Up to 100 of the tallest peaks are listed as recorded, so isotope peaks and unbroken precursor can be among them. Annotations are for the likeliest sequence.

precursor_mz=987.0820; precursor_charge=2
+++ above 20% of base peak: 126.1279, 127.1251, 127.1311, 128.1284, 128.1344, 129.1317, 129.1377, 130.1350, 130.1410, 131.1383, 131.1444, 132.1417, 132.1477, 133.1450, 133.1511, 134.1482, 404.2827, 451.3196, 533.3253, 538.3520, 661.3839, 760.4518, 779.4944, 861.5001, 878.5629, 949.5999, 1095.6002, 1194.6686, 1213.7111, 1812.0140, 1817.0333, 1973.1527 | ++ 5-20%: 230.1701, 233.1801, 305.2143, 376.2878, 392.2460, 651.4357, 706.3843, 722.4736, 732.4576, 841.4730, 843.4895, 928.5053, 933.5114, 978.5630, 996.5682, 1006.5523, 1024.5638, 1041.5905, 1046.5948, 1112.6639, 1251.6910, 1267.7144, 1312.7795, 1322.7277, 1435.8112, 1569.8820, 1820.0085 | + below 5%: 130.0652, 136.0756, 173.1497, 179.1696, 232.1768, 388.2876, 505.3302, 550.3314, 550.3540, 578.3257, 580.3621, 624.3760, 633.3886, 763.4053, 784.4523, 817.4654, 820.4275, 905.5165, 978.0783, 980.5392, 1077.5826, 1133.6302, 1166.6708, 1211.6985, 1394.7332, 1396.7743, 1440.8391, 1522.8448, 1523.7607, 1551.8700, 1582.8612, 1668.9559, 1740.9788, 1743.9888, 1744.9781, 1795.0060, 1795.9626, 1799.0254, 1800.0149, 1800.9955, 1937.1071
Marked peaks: 451.3196 (y1), 538.3520 (y2), 651.4357 (y3), 722.4736 (y4), 779.4944 (y5), 878.5629 (y6), 949.5999 (y7), 1112.6639 (y8), 1213.7111 (y9), 1312.7795 (y10), 1440.8391 (y11), 1569.8820 (y12), 404.2827 (b1), 533.3253 (b2), 661.3839 (b3), 760.4518 (b4), 861.5001 (b5), 1024.5638 (b6), 1095.6002 (b7), 1194.6686 (b8), 1251.6910 (b9), 1322.7277 (b10), 1435.8112 (b11), 1522.8448 (b12), 1551.8700 (y12-H2O), 843.4895 (b5-H2O), 1006.5523 (b6-H2O), 1077.5826 (b7-H2O), 376.2878 (a1), 505.3302 (a2), 633.3886 (a3), 732.4576 (a4), 996.5682 (a6), 1166.6708 (a8), 978.0783 (precursor-H2O²⁺), 978.5630 (precursor-NH3²⁺), 1973.1527 (precursor), 136.0756 (imm Y), 305.2143 (intact tag), 126.1279 (reporter ion), 127.1251 (reporter ion), 127.1311 (reporter ion), 128.1284 (reporter ion), 128.1344 (reporter ion), 129.1317 (reporter ion), 129.1377 (reporter ion), 130.1350 (reporter ion), 130.1410 (reporter ion), 131.1383 (reporter ion), 131.1444 (reporter ion), 132.1417 (reporter ion), 132.1477 (reporter ion), 133.1450 (reporter ion), 133.1511 (reporter ion), 134.1482 (reporter ion)
Rank 1: [+304.2071]-VEQVTYAVGALSK[+304.2071] - 99%
Mods: a TMTpro tag on the N-terminus and a TMTpro tag on K13
Precursor mass error: +0.2 ppm
Matched intensity: 87%
Bonds covered: 12 of 12
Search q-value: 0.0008
Protein: Myosin heavy chain, cardiac muscle isoform isoform X3 (LOC103050634, A0A9F2QWV4)
Precursor neutral mass: 1972.149 Da
Termini: one end was not made by the enzyme
Order not shown by the fragments: none

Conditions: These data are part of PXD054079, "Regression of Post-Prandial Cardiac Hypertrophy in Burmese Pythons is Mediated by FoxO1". Organism(s): Python bivittatus. The sample: material: heart ventricle tissue; mixed: pooled feeding timepoints (TMT multiplex). Peptides were produced with trypsin as the protease. The measurements were made on Q Exactive HF-X. Multiply charged fragments may be listed at their singly charged m/z, since the data were charge-deconvoluted.